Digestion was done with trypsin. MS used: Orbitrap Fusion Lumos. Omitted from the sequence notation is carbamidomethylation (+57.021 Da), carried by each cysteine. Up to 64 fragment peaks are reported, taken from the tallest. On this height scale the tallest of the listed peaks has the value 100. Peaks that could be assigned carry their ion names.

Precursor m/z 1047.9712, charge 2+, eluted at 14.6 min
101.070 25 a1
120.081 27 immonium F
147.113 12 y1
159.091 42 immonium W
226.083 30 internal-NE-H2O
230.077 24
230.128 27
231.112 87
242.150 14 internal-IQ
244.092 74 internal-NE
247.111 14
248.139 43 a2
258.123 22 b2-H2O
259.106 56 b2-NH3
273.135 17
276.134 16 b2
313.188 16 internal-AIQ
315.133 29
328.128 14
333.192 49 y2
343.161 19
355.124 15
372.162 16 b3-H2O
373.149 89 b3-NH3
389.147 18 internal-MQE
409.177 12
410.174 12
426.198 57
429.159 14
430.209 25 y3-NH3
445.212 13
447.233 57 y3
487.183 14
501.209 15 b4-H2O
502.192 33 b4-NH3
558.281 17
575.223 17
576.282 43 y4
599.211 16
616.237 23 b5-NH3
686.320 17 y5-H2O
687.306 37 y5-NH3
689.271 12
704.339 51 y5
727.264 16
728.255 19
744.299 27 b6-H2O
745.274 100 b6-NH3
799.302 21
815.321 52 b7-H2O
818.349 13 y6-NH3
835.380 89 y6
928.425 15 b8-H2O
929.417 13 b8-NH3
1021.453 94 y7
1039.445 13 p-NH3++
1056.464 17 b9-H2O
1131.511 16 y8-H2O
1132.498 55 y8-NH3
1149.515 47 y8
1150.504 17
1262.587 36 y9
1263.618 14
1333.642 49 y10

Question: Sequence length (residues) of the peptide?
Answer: A total of 16 residues.

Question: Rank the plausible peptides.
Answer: QFNENEAIQWMQENWK
Match probability: 99%
Lower-ranked matches: nothing close

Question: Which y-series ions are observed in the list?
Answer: y1, y2, y3, y4, y5, y6, y7, y8, y9 and y10.

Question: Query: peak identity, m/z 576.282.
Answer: The annotation at m/z 576.282 is y4, which stands for the last 4 residues (ENWK), charge 1+.

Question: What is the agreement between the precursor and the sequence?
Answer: +0.6 ppm, based on a calculated m/z of 1047.9705.